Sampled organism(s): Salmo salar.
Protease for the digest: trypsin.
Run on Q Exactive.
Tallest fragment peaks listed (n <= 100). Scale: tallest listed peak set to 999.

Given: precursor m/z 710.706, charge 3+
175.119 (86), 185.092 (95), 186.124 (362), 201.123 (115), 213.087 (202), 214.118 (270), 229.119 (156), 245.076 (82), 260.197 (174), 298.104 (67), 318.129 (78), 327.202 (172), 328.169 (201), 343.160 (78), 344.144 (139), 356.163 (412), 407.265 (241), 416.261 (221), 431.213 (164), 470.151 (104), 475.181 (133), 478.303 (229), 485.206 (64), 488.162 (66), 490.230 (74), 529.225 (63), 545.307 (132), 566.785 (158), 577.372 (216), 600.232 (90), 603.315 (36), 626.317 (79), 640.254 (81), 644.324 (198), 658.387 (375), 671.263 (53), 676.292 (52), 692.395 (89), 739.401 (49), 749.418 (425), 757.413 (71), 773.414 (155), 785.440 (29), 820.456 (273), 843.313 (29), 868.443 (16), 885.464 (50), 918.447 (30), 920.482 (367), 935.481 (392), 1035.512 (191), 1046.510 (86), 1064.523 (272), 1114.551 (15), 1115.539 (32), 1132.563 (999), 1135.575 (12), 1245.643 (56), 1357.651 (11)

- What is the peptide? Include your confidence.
  #1 NVITTDIQIPDFDLEAGIR (very high)

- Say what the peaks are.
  {"y1": 175.119, "int. PD-CO": 185.092, "a2": 186.124, "int. DI-CO": 201.123, "int. PD": 213.087, "b2": 214.118, "int. DI": 229.119, "int. TTD": 318.129, "b3": 327.202, "y4": 416.261, "int. ITTD": 431.213, "int. PDFD": 475.181, "y5": 545.307, "y10++": 566.785, "b6-H2O": 626.317, "b6": 644.324, "y6": 658.387, "b7-H2O": 739.401, "b7": 757.413, "y7": 773.414, "b8-NH3": 868.443, "b8": 885.464, "y8": 920.482, "y9": 1035.512, "y10-H2O": 1114.551, "y10-NH3": 1115.539, "y10": 1132.563, "y11": 1245.643}